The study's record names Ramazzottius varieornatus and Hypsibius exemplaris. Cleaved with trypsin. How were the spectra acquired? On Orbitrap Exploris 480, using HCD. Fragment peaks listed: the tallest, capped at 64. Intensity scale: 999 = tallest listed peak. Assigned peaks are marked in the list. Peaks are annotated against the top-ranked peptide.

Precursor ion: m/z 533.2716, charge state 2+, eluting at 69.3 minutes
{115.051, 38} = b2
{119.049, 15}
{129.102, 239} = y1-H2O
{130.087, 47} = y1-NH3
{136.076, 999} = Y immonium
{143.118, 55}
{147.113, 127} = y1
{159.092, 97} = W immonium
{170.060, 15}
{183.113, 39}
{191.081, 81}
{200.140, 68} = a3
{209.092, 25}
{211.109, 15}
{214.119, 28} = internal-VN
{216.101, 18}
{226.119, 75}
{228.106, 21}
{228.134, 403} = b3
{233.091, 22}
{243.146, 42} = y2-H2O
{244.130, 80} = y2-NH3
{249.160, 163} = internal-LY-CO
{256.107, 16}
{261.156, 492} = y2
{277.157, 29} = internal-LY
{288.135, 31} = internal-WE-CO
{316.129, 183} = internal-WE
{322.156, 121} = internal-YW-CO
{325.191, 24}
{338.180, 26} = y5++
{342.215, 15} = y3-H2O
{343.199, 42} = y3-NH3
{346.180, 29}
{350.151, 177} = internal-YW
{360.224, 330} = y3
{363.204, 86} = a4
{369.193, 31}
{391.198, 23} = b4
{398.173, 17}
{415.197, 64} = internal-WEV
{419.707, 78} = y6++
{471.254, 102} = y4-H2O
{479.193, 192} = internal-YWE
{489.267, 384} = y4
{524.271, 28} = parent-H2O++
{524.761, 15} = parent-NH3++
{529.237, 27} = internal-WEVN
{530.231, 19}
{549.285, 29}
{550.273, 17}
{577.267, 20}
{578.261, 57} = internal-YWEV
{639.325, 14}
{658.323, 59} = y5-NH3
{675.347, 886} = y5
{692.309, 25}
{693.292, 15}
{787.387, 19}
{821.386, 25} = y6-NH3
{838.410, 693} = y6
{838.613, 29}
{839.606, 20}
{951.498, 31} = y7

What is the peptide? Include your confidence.
1. GGLYWEVNK | 99%

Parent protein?
Vitellogenin (RvY_01073-1, A0A1D1UL42, Ramazzottius varieornatus), residues 793 to 801.

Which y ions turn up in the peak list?
y1, y2, y3, y4, y5, y6 and y7.

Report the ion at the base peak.
The m/z 136.076 peak is Y immonium, meaning the immonium ion of tyrosine.